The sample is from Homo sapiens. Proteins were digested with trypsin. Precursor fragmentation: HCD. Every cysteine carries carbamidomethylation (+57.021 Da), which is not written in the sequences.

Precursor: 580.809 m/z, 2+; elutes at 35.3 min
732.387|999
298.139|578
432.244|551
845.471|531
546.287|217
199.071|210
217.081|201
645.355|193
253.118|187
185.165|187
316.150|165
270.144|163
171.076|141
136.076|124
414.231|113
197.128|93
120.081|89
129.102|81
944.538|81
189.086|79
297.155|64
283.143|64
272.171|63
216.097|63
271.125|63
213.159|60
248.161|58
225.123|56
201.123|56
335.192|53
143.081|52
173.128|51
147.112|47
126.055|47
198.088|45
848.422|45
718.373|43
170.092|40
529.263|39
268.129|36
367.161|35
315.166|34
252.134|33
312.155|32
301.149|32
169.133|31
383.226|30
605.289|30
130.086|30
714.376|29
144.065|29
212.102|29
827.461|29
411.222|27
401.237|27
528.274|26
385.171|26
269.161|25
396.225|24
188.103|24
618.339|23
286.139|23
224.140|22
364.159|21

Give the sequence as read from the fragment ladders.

A neutral mass of 1159.603 Da follows from the precursor at m/z 580.809 with charge 2+.

With water plus a proton (19.018) as the starting point, the y ladder from the C-terminus reads:
y1 147.112: +128.094 = K
y2 248.161: +101.049 = T
y3 335.192: +87.031 = S
y4 432.244: +97.052 = P
y5 546.287: +114.043 = N
y6 645.355: +99.068 = V
y7 732.387: +87.032 = S
y8 845.471: +113.084 = L/I
y9 944.538: +99.067 = V
What is left from the last y ion to MH+: 216.07 = a mass that would fit D + T, or E + S

b ions in order from the N-terminus, measured from a proton (1.007):
b2 217.081: +216.074 = a mass that would fit D + T, or E + S
b3 316.150: +99.069 = V

That gives <gap 216.074>VLSVNPSTK; these steps do not settle the rest. Read L as L or I.

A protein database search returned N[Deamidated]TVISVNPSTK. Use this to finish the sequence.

216.074: N[Deamidated]T, 216.075 by calculation
Total: 1159.608 Da calculated, 1159.603 Da from the precursor.

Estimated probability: 99%
Assigned peaks: 129.102 -> y1-H2O, 130.086 -> y1-NH3, 147.112 -> y1, 173.128 -> TV-CO internal, 185.165 -> VI-CO internal, 189.086 -> a2, 199.071 -> b2-H2O, 201.123 -> TV internal, 212.102 -> NP internal, 213.159 -> VI internal, 217.081 -> b2, 248.161 -> y2, 268.129 -> PST-H2O internal, 286.139 -> PST internal, 298.139 -> b3-H2O, 301.149 -> SVN internal, 316.150 -> b3, 335.192 -> y3, 401.237 -> TVIS internal, 411.222 -> b4-H2O, 414.231 -> y4-H2O, 432.244 -> y4, 528.274 -> y5-H2O, 529.263 -> y5-NH3, 546.287 -> y5, 645.355 -> y6, 714.376 -> y7-H2O, 732.387 -> y7, 827.461 -> y8-H2O, 845.471 -> y8, 944.538 -> y9